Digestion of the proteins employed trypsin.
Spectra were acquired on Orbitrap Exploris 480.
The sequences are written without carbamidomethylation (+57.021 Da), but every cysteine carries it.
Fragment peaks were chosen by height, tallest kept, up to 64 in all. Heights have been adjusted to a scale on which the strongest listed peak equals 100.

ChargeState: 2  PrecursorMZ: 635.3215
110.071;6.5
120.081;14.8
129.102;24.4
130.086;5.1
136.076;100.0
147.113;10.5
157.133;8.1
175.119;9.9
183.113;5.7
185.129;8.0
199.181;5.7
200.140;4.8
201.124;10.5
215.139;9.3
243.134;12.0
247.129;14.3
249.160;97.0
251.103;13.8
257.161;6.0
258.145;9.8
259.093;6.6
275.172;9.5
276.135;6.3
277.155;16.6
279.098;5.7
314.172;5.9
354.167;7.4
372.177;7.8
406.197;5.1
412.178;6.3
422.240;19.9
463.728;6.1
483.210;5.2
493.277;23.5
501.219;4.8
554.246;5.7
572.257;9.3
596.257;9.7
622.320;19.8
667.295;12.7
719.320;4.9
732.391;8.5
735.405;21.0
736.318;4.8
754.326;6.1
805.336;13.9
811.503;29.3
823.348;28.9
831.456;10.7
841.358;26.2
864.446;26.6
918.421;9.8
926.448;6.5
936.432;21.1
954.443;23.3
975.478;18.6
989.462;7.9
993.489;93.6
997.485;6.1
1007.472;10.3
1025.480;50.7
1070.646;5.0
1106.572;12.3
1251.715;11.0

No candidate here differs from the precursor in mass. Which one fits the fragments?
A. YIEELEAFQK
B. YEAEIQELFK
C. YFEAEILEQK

Answer: A

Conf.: 0.99
What each peak is: y1 147.113 | y2 275.172 | y3 422.240 | y4 493.277 | y5 622.320 | y6 735.405 | y7 864.446 | y8 993.489 | y9 1106.572 | b2 277.155 | b3 406.197 | y1-H2O 129.102 | y1-NH3 130.086 | y2-H2O 257.161 | y2-NH3 258.145 | y8-H2O 975.478 | a2 249.160 | int(IE-CO) 215.139 | int(IE) 243.134 | int(EE) 259.093 | int(FQ) 276.135 | int(LEA) 314.172 | int(IEE-H2O) 354.167 | int(IEE) 372.177 | int(EELE) 501.219 | immonium F 120.081 | immonium Y 136.076